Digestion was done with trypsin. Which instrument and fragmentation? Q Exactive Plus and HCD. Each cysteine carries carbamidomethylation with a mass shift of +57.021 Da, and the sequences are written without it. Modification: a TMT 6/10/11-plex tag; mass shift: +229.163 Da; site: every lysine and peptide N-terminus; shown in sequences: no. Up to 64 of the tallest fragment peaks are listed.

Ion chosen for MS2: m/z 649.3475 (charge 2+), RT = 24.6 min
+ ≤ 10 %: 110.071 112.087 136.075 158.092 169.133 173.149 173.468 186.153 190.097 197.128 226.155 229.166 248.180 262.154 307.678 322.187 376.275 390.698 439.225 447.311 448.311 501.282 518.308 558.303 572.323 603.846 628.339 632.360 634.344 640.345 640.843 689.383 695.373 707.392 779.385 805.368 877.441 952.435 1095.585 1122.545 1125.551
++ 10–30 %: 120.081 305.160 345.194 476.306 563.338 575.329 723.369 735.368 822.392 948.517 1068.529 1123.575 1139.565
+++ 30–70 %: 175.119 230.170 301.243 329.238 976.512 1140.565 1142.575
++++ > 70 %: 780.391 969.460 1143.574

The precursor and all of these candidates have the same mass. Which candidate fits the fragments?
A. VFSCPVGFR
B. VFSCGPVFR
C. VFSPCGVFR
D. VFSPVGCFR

Choice B (VFSCGPVFR).

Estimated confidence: 0.99
What each peak is:
969.460,y8
780.391,b5
230.170,intact tag
329.238,b1
175.119,y1
301.243,a1
976.512,b7
822.392,y7
305.160,y2-NH3
948.517,a7
120.081,immonium F
476.306,b2
723.369,b4
563.338,b3
575.329,y5
1123.575,b8
640.843,p-H2O++ M+1
640.345,p-H2O++
695.373,a4
501.282,y4-NH3
158.092,y1-NH3
169.133,int. PV-CO
518.308,y4
322.187,y2
558.303,y5-NH3
877.441,b6
1095.585,a8
448.311,a2
112.087,immonium R-NH3
952.435,y8-NH3
197.128,int. PV
805.368,y7-NH3